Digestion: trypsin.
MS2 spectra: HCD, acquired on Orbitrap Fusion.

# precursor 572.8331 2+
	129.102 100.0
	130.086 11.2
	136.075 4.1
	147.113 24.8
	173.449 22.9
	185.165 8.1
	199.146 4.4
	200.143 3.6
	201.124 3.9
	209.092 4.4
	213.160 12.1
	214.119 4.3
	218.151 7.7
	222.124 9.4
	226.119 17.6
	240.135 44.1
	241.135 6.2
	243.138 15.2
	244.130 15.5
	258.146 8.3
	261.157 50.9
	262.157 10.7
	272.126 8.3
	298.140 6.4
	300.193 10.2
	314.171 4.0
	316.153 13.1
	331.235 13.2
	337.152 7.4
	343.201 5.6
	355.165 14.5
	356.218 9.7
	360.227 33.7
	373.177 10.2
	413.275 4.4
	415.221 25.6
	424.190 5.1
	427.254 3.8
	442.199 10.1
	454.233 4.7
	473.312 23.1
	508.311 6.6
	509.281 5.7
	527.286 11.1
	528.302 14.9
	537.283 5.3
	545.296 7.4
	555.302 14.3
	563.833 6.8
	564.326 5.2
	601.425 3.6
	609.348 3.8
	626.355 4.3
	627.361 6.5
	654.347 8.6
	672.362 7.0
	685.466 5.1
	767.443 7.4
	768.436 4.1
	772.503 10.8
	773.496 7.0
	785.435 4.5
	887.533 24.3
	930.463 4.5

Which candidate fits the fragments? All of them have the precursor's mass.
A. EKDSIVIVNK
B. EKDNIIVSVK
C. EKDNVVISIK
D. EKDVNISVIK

Which one? A, EKDSIVIVNK. Matched b and y ion counts: 12 for A, 6 for B, 6 for C and 6 for D.

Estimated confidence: 99%
Fragment annotation: 129.102 y1-H2O, 261.157 y2, 240.135 b2-H2O, 360.227 y3, 415.221 int. DSIV, 147.113 y1, 887.533 y8, 473.312 y4, 244.130 y2-NH3, 355.165 b3-H2O, 316.153 int. DSI, 213.160 int. IV, 130.086 y1-NH3, 772.503 y7, 373.177 b3, 300.193 int. SIV, 442.199 b4-H2O, 654.347 b6-H2O, 258.146 b2, 185.165 int. IV-CO, 767.443 b7-H2O, 672.362 b6, 563.833 prec-H2O²⁺, 508.311 y9²⁺, 298.140 int. DSI-H2O, 343.201 y3-NH3, 564.326 prec-NH3²⁺, 685.466 y6, 785.435 b7, 214.119 int. VN, 201.124 int. SI